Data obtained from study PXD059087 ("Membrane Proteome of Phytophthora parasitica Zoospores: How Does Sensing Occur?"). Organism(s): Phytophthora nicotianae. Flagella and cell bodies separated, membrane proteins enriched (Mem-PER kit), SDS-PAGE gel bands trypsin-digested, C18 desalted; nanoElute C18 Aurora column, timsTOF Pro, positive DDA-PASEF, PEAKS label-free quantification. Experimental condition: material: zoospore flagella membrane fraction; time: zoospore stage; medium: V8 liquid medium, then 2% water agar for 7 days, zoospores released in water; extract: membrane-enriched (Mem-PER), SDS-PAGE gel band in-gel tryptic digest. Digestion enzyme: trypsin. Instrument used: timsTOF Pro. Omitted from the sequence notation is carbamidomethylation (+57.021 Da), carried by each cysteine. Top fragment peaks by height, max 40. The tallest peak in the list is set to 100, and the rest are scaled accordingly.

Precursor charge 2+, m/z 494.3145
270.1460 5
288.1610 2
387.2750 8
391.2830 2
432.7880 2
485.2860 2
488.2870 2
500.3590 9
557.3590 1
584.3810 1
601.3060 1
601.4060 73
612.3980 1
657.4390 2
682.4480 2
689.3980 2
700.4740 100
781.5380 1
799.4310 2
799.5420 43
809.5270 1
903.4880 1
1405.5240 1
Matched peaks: 700.4740 y6; 601.4060 y5; 799.5420 y7; 500.3590 y4; 387.2750 y3; 270.1460 b3-H2O; 288.1610 b3; 781.5380 y7-H2O; 584.3810 y5-NH3
Sequence: STVVTLVIR
P(correct): 99%
Mods: none; Molecular formula: C44H82N12O13; Calculated monoisotopic mass: 986.6124 Da; Precursor error: +2.0 ppm; Matched intensity: 92%; Measured neutral mass: 986.614 Da; Residues the ladder does not order: S1-T2, V7-R9